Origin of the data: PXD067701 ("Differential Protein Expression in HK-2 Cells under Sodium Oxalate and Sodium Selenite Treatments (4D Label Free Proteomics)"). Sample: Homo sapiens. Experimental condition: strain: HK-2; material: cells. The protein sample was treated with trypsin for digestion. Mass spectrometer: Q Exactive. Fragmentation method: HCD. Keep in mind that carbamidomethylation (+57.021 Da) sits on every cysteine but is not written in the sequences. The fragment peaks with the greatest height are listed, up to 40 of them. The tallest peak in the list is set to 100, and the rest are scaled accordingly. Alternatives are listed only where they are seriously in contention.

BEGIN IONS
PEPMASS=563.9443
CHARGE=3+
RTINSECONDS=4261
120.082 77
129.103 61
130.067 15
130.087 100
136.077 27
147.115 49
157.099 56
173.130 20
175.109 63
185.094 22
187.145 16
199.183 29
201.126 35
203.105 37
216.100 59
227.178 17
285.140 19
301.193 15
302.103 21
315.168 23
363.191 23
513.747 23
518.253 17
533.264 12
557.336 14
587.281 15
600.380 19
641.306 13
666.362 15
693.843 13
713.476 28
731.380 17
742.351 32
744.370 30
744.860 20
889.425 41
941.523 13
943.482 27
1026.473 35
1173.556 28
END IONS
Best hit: TTTNVFHFTFMSEK (confident, 99%)
Chemical formula: C77H112N18O23S
Theoretical neutral mass: 1688.7868 Da
Precursor mass error: +14.3 ppm
Share of listed intensity explained: 63%
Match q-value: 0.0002
Organism: Homo sapiens
Measured neutral mass: 1688.811 Da
Residues whose order the peaks leave open: N4-V5, F10-M11, S12-E13
Peak assignments: {"120.082": "F immonium", "129.103": "y1-H2O", "130.067": "y2-NH3++", "130.087": "y1-NH3", "147.115": "y1", "175.109": "a2", "185.094": "b2-H2O", "203.105": "b2", "216.100": "internal-TN", "285.140": "internal-FH", "363.191": "y3", "513.747": "y8++", "587.281": "y9++", "641.306": "y5", "693.843": "y11++", "742.351": "y6", "744.370": "y12++", "889.425": "y7", "1026.473": "y8", "1173.556": "y9"}